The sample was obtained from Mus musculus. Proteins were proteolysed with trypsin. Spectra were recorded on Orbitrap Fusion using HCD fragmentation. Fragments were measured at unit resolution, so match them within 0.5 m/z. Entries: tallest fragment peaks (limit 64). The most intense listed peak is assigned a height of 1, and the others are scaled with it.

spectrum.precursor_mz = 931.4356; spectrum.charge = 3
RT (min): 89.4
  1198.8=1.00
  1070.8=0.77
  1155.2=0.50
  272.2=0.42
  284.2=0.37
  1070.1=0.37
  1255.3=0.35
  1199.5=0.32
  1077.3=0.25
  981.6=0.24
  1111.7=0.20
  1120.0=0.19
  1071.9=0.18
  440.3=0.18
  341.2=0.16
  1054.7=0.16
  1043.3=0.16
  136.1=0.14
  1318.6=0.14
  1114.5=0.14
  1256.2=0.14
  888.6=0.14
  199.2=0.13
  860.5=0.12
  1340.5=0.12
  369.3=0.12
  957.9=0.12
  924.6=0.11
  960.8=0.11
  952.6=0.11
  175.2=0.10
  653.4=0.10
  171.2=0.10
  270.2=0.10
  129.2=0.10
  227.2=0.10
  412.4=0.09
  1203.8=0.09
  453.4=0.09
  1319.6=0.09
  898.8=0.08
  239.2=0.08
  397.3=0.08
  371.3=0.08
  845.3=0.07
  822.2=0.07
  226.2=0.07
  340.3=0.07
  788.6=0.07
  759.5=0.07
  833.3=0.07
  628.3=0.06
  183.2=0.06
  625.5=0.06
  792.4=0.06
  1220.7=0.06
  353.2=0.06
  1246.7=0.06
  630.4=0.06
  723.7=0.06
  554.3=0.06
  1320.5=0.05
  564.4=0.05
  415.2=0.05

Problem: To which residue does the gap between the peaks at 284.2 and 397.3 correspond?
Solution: The match is leucine or isoleucine (L/I): gap 113.1, residue mass 113.1.

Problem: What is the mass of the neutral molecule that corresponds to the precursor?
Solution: Evaluating 3 × (m/z − 1.00728) gives 2791.285 Da.

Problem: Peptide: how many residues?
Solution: The peptide is 24 residues long.

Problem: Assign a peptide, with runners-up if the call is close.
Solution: LGLLSSDADCEIEKWEDEENEIVR
Certainty: 99%

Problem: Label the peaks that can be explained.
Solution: b2 171.2, y1 175.2, b4^2 199.2, b3 284.2, y3-18 or a4 369.3, b4 397.3, y5 630.4, y6 759.5, y12^2 788.6, b15-18^2 822.2, y13^2 845.3, y7 888.6, y15^2 960.8, y18^2 1111.7, y9-18 1114.5, y19^2 1155.2, y20^2 1198.8, b21^2 1203.8, y21^2 1255.3, y10 1318.6, y10 13C 1319.6, y23^2 1340.5

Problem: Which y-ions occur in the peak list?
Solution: y1, y5, y6, y7, y10, y12, y13, y15, y18, y19, y20, y21 and y23.

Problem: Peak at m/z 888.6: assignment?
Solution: The peak at m/z 888.6 comes from y7, that is, the last 7 residues (EENEIVR), charge 1+.

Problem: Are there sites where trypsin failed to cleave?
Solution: 1, C-terminal to K14.

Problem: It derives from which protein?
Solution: Alpha-catulin (Ctnnal1, O88327), residues 571 to 594.